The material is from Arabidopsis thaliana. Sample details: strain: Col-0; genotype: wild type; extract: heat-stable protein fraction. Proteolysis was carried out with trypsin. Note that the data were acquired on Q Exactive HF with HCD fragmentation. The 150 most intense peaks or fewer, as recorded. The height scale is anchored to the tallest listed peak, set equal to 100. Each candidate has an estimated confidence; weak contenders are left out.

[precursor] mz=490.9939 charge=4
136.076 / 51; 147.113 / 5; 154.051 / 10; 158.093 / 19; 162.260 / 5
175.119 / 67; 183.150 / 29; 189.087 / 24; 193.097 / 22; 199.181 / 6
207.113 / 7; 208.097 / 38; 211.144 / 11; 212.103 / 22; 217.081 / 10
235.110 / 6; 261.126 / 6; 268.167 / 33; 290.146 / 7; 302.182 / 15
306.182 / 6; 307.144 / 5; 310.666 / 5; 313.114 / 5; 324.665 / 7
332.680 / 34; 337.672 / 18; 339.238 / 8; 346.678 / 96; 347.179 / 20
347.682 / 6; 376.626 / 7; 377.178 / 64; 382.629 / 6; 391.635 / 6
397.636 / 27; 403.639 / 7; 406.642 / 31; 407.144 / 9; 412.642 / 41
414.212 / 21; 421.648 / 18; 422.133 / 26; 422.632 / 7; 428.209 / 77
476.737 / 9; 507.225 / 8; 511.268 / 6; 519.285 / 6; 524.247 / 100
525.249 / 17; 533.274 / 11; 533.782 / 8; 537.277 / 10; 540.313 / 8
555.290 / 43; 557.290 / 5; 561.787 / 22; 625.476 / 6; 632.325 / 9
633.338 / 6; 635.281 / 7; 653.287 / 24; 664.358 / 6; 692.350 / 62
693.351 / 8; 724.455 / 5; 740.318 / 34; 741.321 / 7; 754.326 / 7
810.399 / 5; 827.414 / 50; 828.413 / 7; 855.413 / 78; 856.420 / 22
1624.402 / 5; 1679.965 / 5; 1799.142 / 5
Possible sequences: {"REAPTHYPLGVSEFSDR": "99%"}
Chemical formula: C86H129N25O28 | Theoretical neutral mass: 1959.9439 Da | Mass error: +1.3 ppm | Explained intensity: 68% | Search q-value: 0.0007 | Neutral mass: 1959.946 Da
Fragment matches:
imm Y: 136.08
y1-NH3: 158.09
y1: 175.12
int(PL-CO): 183.15
int(SE-CO): 189.09
int(FS-CO): 207.11
int(PL): 211.14
int(SE): 217.08
int(FS): 235.11
int(YP): 261.13
int(PLG): 268.17
y2: 290.15
b6-H2O++: 337.67
b6++: 346.68
b6++ isotope: 347.18
b6++ 2nd isotope: 347.68
y3: 377.18
b7++: 428.21
b8++: 476.74
y4-NH3: 507.23
int(HYPL): 511.27
y4: 524.25
y4 isotope: 525.25
b9++: 533.27
b5-H2O: 537.28
b5: 555.29
b10++: 561.79
y5-H2O: 635.28
y5: 653.29
b6: 692.35
b6 isotope: 693.35
y6: 740.32
y6 isotope: 741.32
b15-H2O++: 827.41
b7: 855.41
b7 isotope: 856.42